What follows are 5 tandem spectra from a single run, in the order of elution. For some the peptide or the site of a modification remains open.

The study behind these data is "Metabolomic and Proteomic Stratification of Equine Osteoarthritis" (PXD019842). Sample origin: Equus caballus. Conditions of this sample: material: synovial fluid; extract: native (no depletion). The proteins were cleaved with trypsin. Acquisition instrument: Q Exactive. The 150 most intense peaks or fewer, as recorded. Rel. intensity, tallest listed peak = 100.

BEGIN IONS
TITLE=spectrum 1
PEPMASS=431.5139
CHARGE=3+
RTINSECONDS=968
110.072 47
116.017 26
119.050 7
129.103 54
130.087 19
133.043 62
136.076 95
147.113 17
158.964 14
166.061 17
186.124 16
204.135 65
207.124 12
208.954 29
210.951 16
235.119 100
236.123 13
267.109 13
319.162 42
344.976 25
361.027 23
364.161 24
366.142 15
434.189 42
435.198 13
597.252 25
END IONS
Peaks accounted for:
m/z 147.113: y1 +K
m/z 204.135: y2 +G
m/z 319.162: y3 +D
m/z 434.189: y4 +D
m/z 597.252: y5 +Y
m/z 235.119: b2 +PH
m/z 364.161: b3 +E
m/z 435.198: b4 +A
m/z 129.103: y1-H2O
m/z 130.087: y1-NH3
m/z 186.124: y2-H2O
m/z 207.124: a2
m/z 267.109: int. HE
m/z 110.072: imm. H
m/z 133.043: imm. C(cam)
m/z 136.076: imm. Y
m/z 236.123: b2 iso1
Assignment: PHEATC[+57.0215]YDDGK (99%)
Modified residues: carbamidomethylation on C6
Taxon: Equus caballus
Order taken from the database: P1-H2, T5-C6

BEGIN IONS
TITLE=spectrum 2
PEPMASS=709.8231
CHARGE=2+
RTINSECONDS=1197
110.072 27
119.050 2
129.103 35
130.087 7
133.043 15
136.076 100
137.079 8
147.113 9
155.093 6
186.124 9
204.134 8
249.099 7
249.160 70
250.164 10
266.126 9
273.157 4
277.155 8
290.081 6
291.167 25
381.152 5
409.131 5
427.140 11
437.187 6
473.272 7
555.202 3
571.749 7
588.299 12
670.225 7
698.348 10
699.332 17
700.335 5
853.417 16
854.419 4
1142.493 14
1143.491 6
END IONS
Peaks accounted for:
m/z 147.113: y1 +K
m/z 204.134: y2 +G
m/z 291.167: y3 +S
m/z 473.272: y5 +S[-18.0106]I
m/z 588.299: y6 +D
m/z 853.417: y8 +HQ
m/z 1142.493: y10 +C[+57.0215]E
m/z 571.749: y10²⁺
m/z 277.155: b2 +YI
m/z 437.187: b3 +C[+57.0215]
m/z 129.103: y1-H2O
m/z 130.087: y1-NH3
m/z 186.124: y2-H2O
m/z 273.157: y3-H2O
m/z 698.348: y7-H2O
m/z 699.332: y7-NH3
m/z 249.160: a2
m/z 266.126: int. HQ
m/z 290.081: int. C[+57.0215]E
m/z 381.152: int. HQD
m/z 409.131: int. C[+57.0215]EH-H2O
m/z 427.140: int. C[+57.0215]EH
m/z 555.202: int. C[+57.0215]EHQ
m/z 110.072: imm. H
m/z 133.043: imm. C(cam)
m/z 136.076: imm. Y
m/z 137.079: imm. Y iso1
m/z 250.164: a2 iso1
m/z 700.335: y7-NH3 iso1
m/z 854.419: y8 iso1
m/z 1143.491: y10 iso1
Assignment: YIC[+57.0215]EHQDS[-18.0106]ISGK (70%); YIC[+57.0215]EHQDSIS[-18.0106]GK (10%)
Same sequence; the site is what is uncertain.
Taxon: Equus caballus

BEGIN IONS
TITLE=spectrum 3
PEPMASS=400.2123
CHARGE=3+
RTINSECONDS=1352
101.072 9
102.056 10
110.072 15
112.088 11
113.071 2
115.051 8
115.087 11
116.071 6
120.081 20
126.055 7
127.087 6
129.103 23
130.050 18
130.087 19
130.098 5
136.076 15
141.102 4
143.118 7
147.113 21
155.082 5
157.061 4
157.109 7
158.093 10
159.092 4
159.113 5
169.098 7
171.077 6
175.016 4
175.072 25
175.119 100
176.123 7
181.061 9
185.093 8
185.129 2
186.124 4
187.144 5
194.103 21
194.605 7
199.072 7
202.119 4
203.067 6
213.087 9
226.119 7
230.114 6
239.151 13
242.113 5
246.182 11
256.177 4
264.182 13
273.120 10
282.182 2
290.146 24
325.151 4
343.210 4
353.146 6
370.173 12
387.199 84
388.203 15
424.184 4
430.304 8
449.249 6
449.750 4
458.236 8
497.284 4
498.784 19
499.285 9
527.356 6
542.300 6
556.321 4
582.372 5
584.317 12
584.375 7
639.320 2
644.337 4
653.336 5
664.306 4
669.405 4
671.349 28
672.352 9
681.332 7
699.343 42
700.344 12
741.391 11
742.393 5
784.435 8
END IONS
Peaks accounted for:
m/z 175.119: y1 +R
m/z 290.146: y2 +D
m/z 387.199: y3 +P
m/z 194.103: y3²⁺
m/z 644.337: y6 +SGI
m/z 741.391: y7 +P
m/z 449.249: y8²⁺ +R
m/z 498.784: y9²⁺ +V
m/z 542.300: y10²⁺ +S
m/z 203.067: b2 +DS
m/z 458.236: b4 +VR
m/z 699.343: b7 +PSG
m/z 157.109: y1-H2O
m/z 158.093: y1-NH3
m/z 273.120: y2-NH3
m/z 370.173: y3-NH3
m/z 681.332: b7-H2O
m/z 175.072: a2
m/z 671.349: a7
m/z 185.093: int. PS
m/z 213.087: int. PD
m/z 242.113: int. PSG
m/z 256.177: int. VR
m/z 343.210: int. SVR
m/z 112.088: imm. R-NH3
m/z 176.123: y1 iso1
m/z 194.605: y3²⁺ iso1
m/z 388.203: y3 iso1
m/z 449.750: y8²⁺ iso1
m/z 499.285: y9²⁺ iso1
m/z 672.352: a7 iso1
m/z 700.344: b7 iso1
m/z 742.393: y7 iso1
Assignment: DSVRPSGIPDR (75%)

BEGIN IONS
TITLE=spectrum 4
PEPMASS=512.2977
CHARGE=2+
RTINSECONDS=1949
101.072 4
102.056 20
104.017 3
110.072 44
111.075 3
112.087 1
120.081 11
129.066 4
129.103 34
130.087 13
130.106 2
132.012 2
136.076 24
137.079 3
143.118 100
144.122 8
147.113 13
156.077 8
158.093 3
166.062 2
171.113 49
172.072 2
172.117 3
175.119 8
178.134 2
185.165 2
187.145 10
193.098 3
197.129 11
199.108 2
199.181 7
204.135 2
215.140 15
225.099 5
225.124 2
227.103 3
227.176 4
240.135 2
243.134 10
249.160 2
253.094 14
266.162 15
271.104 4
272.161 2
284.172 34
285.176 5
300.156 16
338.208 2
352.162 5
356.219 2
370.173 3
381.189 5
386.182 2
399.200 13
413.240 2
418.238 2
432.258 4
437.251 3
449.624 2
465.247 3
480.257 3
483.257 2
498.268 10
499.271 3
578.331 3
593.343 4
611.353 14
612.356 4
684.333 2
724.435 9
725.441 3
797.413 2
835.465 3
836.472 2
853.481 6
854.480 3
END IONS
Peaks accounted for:
m/z 147.113: y1 +K
m/z 284.172: y2 +H
m/z 399.200: y3 +D
m/z 498.268: y4 +V
m/z 611.353: y5 +L
m/z 724.435: y6 +L
m/z 853.481: y7 +E
m/z 171.113: b2 +GL
m/z 300.156: b3 +E
m/z 413.240: b4 +L
m/z 129.103: y1-H2O
m/z 130.087: y1-NH3
m/z 266.162: y2-H2O
m/z 381.189: y3-H2O
m/z 480.257: y4-H2O
m/z 593.343: y5-H2O
m/z 835.465: y7-H2O
m/z 418.238: y7-H2O²⁺
m/z 143.118: a2
m/z 272.161: a3
m/z 199.181: int. LL-CO
m/z 215.140: int. LE-CO
m/z 225.099: int. DH-CO
m/z 225.124: int. LE-H2O
m/z 227.176: int. LL
m/z 243.134: int. LE
m/z 253.094: int. DH
m/z 338.208: int. LEL-H2O
m/z 352.162: int. VDH
m/z 356.219: int. LEL
m/z 465.247: int. LVDH
m/z 102.056: imm. E
m/z 110.072: imm. H
m/z 111.075: imm. H iso1
m/z 130.106: y1-H2O iso1
m/z 144.122: a2 iso1
m/z 172.117: b2 iso1
m/z 285.176: y2 iso1
m/z 499.271: y4 iso1
m/z 612.356: y5 iso1
m/z 725.441: y6 iso1
m/z 836.472: y7-H2O iso1
m/z 854.480: y7 iso1
Assignment: GLELLVDHK (99%)
Modified residues: none
Order taken from the database: G1-L2

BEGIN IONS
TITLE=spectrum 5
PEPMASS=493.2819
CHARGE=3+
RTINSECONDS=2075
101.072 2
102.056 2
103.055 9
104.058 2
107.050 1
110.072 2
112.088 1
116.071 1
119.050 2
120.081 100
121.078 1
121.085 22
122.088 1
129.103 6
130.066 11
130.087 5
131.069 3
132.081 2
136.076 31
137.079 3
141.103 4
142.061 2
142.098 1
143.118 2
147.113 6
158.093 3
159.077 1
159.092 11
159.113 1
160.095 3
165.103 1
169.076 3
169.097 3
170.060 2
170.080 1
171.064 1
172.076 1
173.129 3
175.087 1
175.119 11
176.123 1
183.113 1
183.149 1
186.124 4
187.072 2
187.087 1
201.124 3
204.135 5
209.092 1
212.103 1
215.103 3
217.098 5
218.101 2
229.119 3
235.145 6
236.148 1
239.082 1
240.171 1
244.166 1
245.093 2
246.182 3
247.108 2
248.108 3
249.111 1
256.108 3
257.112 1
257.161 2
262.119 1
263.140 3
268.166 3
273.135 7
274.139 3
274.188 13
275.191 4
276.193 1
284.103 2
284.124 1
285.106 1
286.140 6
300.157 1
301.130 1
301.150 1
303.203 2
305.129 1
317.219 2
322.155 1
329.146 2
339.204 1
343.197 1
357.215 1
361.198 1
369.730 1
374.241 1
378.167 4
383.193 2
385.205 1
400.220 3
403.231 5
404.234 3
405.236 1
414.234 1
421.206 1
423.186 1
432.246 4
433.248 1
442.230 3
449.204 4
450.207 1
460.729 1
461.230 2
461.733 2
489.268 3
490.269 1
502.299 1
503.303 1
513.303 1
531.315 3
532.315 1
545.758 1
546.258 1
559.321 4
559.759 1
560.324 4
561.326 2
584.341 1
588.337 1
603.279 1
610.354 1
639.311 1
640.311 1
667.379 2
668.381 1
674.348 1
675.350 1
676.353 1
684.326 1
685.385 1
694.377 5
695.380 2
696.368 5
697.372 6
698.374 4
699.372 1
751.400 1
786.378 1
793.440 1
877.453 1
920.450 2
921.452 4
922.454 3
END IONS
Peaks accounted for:
m/z 147.113: y1 +K
m/z 246.182: y2 +V
m/z 317.219: y3 +A
m/z 159.113: y3²⁺
m/z 432.246: y4 +D
m/z 531.315: y5 +V
m/z 694.377: y6 +Y
m/z 793.440: y7 +V
m/z 400.220: b3 +[+57.0215]-VKD
m/z 513.303: b4 +L
m/z 584.341: b5 +A
m/z 685.385: b6 +T
m/z 343.197: b6²⁺
m/z 130.087: y1-NH3
m/z 414.234: y4-H2O
m/z 268.166: b2-NH3
m/z 383.193: b3-NH3
m/z 667.379: b6-H2O
m/z 129.103: a1
m/z 136.076: imm. Y
m/z 137.079: imm. Y iso1
m/z 433.248: y4 iso1
m/z 532.315: y5 iso1
m/z 668.381: b6-H2O iso1
m/z 695.380: y6 iso1
Assignment: [+57.0215]-VKDLATVYVDAVK (65%); VK[+57.0215]DLATVYVDAVK (5%)
Same sequence; the site is what is uncertain.